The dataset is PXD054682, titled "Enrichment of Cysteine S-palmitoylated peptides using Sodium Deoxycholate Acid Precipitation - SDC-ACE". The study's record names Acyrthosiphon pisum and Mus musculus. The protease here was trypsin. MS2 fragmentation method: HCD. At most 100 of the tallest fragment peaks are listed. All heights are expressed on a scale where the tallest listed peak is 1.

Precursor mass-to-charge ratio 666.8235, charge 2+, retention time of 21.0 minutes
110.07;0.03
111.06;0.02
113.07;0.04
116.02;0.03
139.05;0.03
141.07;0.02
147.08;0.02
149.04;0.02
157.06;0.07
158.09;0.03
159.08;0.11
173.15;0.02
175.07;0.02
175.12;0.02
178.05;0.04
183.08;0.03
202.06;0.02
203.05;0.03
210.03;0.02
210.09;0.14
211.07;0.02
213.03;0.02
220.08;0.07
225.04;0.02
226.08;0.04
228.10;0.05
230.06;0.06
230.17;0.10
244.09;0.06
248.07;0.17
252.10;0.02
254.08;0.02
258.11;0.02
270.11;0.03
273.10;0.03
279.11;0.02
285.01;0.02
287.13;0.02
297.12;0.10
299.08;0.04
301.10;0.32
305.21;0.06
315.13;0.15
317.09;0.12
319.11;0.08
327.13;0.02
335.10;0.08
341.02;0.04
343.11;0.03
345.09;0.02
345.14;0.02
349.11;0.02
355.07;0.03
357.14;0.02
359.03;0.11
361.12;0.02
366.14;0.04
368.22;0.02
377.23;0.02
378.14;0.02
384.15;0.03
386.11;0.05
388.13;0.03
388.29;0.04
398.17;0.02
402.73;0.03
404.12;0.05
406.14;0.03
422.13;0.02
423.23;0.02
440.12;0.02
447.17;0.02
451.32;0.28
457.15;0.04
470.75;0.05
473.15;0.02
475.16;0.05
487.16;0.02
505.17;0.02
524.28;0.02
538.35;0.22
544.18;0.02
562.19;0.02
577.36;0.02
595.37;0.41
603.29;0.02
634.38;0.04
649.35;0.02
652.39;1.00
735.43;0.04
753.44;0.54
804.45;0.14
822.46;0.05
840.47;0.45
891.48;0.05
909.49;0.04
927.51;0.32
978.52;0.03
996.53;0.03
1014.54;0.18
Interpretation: ASC(+57.02)SSSTGGSK(+304.21)
Estimated probability: 99%
Calculated mass: 1331.6312 Da; Error: +0.9 ppm; Bonds covered: 9 of 10; Source protein: Glycogen [starch] synthase, muscle (Gys1, Q9Z1E4); Taxon: Mus musculus; Order taken from the database: A1-S2
Explained peaks: {"652.39": "y4", "753.44": "y5", "840.47": "y6", "595.37": "y3", "301.10": "b3-H2O", "927.51": "y7", "451.32": "y1", "538.35": "y2", "1014.54": "y8", "248.07": "int(SC(+57.02))", "317.09": "int(SC(+57.02)S-H2O)", "159.08": "b2", "319.11": "b3", "335.10": "int(SC(+57.02)S)", "157.06": "int(SS-H2O)", "220.08": "int(SC(+57.02)-CO)", "305.21": "tag ion", "230.06": "int(SC(+57.02)-H2O)", "822.46": "y6-H2O", "475.16": "b5-H2O", "735.43": "y5-H2O", "909.49": "y7-H2O", "634.38": "y4-H2O", "406.14": "b4", "388.13": "b4-H2O", "996.53": "y8-H2O", "368.22": "y5-H2O++", "378.14": "a4", "577.36": "y3-H2O", "422.13": "int(SC(+57.02)SS)", "562.19": "b6-H2O", "175.07": "int(SS)", "147.08": "int(SS-CO)", "141.07": "b2-H2O", "377.23": "y5++"}